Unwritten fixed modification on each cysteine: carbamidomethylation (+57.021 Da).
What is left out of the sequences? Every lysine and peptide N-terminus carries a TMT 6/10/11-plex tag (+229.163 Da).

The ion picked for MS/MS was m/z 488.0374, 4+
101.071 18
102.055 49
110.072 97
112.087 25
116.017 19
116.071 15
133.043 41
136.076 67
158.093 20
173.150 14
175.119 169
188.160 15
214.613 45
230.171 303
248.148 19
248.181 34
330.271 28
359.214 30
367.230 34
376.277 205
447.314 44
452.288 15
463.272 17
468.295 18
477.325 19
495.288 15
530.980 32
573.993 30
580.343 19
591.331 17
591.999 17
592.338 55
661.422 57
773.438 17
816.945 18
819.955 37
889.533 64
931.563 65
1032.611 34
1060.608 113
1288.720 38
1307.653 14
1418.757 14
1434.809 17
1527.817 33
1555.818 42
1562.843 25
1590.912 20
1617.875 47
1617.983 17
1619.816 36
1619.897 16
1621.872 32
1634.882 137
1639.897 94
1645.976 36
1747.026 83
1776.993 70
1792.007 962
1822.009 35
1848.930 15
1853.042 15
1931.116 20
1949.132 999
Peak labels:
imm(Q)	101.07
imm(E)	102.06
imm(R-NH3)	112.09
y1-NH3	158.09
y1	175.12
cleaved tag	230.17
b1	359.21
y9+++	530.98
b6++	580.34
y3	661.42
y4-NH3	773.44
y5	889.53
b4	931.56
a5	1032.61
b5	1060.61
b7	1288.72
a8	1617.98
b8	1645.98
precursor	1949.13
Putative peptide: ESQKEVEKER - high, 99%
Chemical formula: C75[13C]12H148N19[15N]3O27
Error: +0.4 ppm
Bond coverage: 7 of 9
Protein: Coiled-coil domain-containing protein 127 (CCDC127, Q96BQ5)
Residues: 47-56
Species: Homo sapiens
Neutral mass: 1948.120 Da

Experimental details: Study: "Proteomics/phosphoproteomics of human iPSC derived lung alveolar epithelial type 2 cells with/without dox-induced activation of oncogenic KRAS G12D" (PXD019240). The biological material was derived from Homo sapiens. The sample: strain: iPSC line with NKX2-1 GFP and SFTPC tdTomato reporters; material: iPSC-derived alveolar epithelial type 2 cells; genotype: doxycycline-inducible KRAS G12D in AAVS1; extract: whole proteome; tmt mix: doxycycline vs vehicle. The enzyme used for digestion was trypsin. The instrument in this experiment was Q Exactive HF-X. These are deconvoluted peaks, so an ion of higher charge, the precursor included, can appear at its 1+ m/z.